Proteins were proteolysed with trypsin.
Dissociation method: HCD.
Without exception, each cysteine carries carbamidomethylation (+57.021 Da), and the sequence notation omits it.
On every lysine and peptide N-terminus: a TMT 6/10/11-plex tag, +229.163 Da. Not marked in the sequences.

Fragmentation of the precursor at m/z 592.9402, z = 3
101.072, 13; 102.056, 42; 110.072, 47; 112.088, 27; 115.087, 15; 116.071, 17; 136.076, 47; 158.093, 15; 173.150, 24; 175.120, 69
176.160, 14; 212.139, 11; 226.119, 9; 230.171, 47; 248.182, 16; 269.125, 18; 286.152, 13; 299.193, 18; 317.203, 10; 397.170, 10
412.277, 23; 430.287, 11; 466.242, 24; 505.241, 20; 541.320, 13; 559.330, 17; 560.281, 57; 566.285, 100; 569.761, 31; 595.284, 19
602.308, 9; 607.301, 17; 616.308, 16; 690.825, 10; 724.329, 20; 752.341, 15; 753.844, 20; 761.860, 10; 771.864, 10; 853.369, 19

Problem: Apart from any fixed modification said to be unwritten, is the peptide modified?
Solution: Yes, phosphorylation on S1.

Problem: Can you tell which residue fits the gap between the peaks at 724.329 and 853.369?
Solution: Peak-to-peak difference 129.040; matches glutamate (E), residue mass 129.043.

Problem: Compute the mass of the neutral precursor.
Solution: Multiplying (m/z − 1.00728) by 3 gives a neutral mass of 1775.799 Da.

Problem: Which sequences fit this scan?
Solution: S[Phospho]IEEREEEYQR (high, 99%)

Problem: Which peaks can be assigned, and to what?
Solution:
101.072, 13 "immonium Q"; 102.056, 42 "immonium E"; 110.072, 47 "unknown"; 112.088, 27 "immonium R-NH3"; 115.087, 15 "unknown"; 116.071, 17 "unknown"; 136.076, 47 "immonium Y"; 158.093, 15 "y1-NH3"; 173.150, 24 "unknown"; 175.120, 69 "y1"
176.160, 14 "unknown"; 212.139, 11 "unknown"; 226.119, 9 "unknown"; 230.171, 47 "cleaved tag"; 248.182, 16 "unknown"; 269.125, 18 "unknown"; 286.152, 13 "y2-NH3"; 299.193, 18 "unknown"; 317.203, 10 "unknown"; 397.170, 10 "b1"
412.277, 23 "b2-H3PO4"; 430.287, 11 "unknown"; 466.242, 24 "y3"; 505.241, 20 "y7++"; 541.320, 13 "b3-H3PO4"; 559.330, 17 "unknown"; 560.281, 57 "precursor-H3PO4+++"; 566.285, 100 "unknown"; 569.761, 31 "y8++"; 595.284, 19 "y4"
602.308, 9 "unknown"; 607.301, 17 "b8-H3PO4++"; 616.308, 16 "unknown"; 690.825, 10 "y10++"; 724.329, 20 "y5"; 752.341, 15 "unknown"; 753.844, 20 "unknown"; 761.860, 10 "unknown"; 771.864, 10 "unknown"; 853.369, 19 "y6"